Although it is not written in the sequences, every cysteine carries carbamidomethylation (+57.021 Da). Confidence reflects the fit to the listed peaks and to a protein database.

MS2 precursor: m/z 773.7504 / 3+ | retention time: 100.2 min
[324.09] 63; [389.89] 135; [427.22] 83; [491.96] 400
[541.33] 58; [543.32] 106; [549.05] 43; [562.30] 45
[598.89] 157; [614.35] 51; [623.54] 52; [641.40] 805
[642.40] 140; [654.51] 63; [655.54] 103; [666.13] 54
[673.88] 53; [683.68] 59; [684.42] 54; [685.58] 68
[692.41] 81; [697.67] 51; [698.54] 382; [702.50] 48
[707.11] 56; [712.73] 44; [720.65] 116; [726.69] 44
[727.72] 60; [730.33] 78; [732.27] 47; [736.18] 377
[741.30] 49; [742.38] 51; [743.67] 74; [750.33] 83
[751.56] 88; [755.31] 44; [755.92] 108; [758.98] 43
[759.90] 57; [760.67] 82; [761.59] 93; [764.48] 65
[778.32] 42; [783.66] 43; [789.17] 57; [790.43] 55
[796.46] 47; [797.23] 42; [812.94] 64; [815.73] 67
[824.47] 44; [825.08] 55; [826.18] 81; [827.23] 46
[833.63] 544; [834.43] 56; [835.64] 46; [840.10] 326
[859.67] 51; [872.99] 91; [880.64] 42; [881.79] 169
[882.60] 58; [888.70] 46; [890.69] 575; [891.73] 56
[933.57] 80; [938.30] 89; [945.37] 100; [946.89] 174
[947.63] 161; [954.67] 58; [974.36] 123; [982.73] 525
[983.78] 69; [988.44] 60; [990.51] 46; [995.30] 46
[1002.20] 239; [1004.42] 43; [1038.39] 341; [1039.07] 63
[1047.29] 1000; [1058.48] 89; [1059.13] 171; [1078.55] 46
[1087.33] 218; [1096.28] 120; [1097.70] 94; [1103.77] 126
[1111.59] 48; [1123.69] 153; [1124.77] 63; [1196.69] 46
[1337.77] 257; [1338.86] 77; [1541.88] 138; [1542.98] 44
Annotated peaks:
m/z 641.40: y6
m/z 389.89: y7²⁺ +H
m/z 491.96: y9²⁺ +GF
m/z 1097.70: y10 +D
m/z 1196.69: y11 +V
m/z 598.89: y11²⁺
m/z 720.65: y13²⁺ +KD
m/z 833.63: y15²⁺ +PE
m/z 890.69: y16²⁺ +N
m/z 946.89: y17²⁺ +I
m/z 655.54: y18³⁺ +A
m/z 1047.29: y19²⁺ +E
m/z 1103.77: y20²⁺ +L
m/z 736.18: y20³⁺
m/z 427.22: b4
m/z 654.51: b6 +IN
m/z 751.56: b7 +P
m/z 880.64: b8 +E
m/z 1123.69: b10 +KD
m/z 1337.77: b12 +VD
m/z 1541.88: b14 +GF
m/z 840.10: b15²⁺ +H
m/z 888.70: b16²⁺ +P
m/z 945.37: b17²⁺ +I
m/z 1002.20: b18²⁺ +N
m/z 1058.48: b19²⁺ +I
m/z 1087.33: b20²⁺ +G
m/z 761.59: y7-NH3
m/z 938.30: y17-H2O²⁺
m/z 982.73: y18²⁺ or y9
m/z 642.40: y6 13C
m/z 1124.77: b10 13C
m/z 1338.86: b12 13C
m/z 1542.98: b14 13C
Sequence: ILEAINPEKDVDGFHPINIGK 99%
Mods: none | Calculated mass: 2318.2270 Da | Precursor error: +1.0 ppm | Explained intensity: 61% | Bond coverage: 18 of 20 | Species: Staphylococcus aureus

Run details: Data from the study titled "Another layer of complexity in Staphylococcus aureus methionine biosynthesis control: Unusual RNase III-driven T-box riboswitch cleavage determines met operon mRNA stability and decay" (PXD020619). Derived from Staphylococcus aureus subsp. aureus str. Newman. The proteins had been digested by trypsin. Spectra were acquired by CID fragmentation. Fragment m/z values are accurate only to about 0.5.